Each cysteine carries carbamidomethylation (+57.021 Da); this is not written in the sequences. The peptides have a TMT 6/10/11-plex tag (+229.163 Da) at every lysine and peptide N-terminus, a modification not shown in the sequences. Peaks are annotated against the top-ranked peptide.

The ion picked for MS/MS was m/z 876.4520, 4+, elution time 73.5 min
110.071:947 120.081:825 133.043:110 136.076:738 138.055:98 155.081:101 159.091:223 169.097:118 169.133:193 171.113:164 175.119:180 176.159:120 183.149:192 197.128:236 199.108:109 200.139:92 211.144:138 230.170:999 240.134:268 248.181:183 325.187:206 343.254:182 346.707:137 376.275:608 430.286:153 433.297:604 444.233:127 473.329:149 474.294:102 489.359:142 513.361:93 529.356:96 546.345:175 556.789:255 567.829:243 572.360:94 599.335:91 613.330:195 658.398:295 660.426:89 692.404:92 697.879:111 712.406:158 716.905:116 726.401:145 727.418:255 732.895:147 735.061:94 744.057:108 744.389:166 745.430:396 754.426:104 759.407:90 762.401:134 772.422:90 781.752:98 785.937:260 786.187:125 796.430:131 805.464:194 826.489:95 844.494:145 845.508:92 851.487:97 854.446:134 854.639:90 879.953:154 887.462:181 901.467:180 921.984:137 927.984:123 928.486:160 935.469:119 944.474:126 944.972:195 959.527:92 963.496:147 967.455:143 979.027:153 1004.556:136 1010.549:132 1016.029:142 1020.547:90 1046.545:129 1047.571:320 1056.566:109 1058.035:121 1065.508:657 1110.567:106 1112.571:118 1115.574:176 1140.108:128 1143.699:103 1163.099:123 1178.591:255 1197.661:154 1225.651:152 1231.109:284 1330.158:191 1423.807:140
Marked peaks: 376.28 -> y(1); 433.30 -> y(2); 546.35 -> y(6)^2; 726.40 -> y(9)^2; 879.95 -> y(11)^2; 944.47 -> y(12)^2; 1058.04 -> y(14)^2; 1163.10 -> y(16)^2; 343.25 -> b(1); 474.29 -> b(2); 762.40 -> b(5); 1065.51 -> b(8); 1178.59 -> b(9); 935.47 -> y(12)-H2O^2; 744.39 -> b(5)-H2O; 325.19 -> PLN internal; 572.36 -> KDV internal; 120.08 -> imm(F); 133.04 -> imm(C(cam)); 230.17 -> intact tag; 944.97 -> y(12)^2 M+1
Peptide call: LMSSNSTDLPLNIECFMNDKDVSGK (prob. 99%)
Monoisotopic mass: 3501.7762 Da
Matched intensity: 31%
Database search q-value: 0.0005
From protein: Heat shock protein 105 kDa (Hsph1, Q61699)
Position in protein: 276-300
Organism: Mus musculus
Order not fixed by the main ion series: S3-N5, S6-D8, P10-L11, N12-I13, C15-F16, M17-D19, K20-S23

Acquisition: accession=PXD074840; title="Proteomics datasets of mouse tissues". Sample species: Mus musculus. Experimental condition: strain: C57BL/6N; sex: male and female mixed in TMT set. Cleavage enzyme: trypsin. Note that the data were acquired on Orbitrap Exploris 240 with HCD fragmentation.